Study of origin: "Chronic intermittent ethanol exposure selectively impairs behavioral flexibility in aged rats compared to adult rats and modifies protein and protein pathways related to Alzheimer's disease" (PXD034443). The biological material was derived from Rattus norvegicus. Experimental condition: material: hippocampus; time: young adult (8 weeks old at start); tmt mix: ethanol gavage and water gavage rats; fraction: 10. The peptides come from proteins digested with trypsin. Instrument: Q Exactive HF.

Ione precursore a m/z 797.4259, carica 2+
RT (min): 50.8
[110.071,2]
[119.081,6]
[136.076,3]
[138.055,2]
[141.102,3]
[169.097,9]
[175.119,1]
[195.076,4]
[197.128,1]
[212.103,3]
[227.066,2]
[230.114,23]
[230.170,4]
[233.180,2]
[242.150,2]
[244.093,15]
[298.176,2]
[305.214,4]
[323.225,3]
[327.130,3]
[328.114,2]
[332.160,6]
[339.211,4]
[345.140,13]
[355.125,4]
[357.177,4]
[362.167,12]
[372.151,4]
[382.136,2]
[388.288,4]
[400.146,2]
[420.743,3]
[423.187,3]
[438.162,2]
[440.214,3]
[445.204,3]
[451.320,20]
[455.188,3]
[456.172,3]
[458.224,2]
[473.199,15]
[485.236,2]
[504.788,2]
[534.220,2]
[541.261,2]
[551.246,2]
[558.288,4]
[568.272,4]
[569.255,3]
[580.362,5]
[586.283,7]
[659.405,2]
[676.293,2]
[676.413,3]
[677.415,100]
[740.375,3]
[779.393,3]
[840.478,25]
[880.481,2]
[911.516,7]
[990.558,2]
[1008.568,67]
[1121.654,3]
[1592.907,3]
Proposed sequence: TQDQLPAYPEK[+304.2071]
Probability correct: 0.99
Other candidates: none close
PTMs: a TMTpro tag on K11; Elemental formula: C65[13C]7H113N15[15N]2O23; Calculated monoisotopic mass: 1592.8371 Da; Error: +0.1 ppm; Share of listed intensity explained: 80%; Cleavages seen: 9 of 10; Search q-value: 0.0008; Protein match: Trafficking protein particle complex subunit 8 (Trappc8, F1M9W9); Protein's organism: Rattus norvegicus; Residues whose order the peaks leave open: T1-Q2
Peak assignments: y(1) (451.320), y(2) (580.362), y(3) (677.415), y(4) (840.478), y(5) (911.516), y(6) (1008.568), y(6)++ (504.788), y(7) (1121.654), b(2) (230.114), b(3) (345.140), b(4) (473.199), b(5) (586.283), y(3)-H2O (659.405), y(6)-H2O (990.558), b(2)-H2O (212.103), b(3)-H2O (327.130), b(3)-NH3 (328.114), b(4)-H2O (455.188), b(4)-NH3 (456.172), b(5)-H2O (568.272), b(5)-NH3 (569.255), a(4) (445.204), a(5) (558.288), int PA-CO (141.102), int PA (169.097), int QL (242.150), int QD (244.093), int PAY (332.160), int DQL (357.177), int QDQ (372.151), int QDQL (485.236), imm. Y (136.076), tag ion (305.214)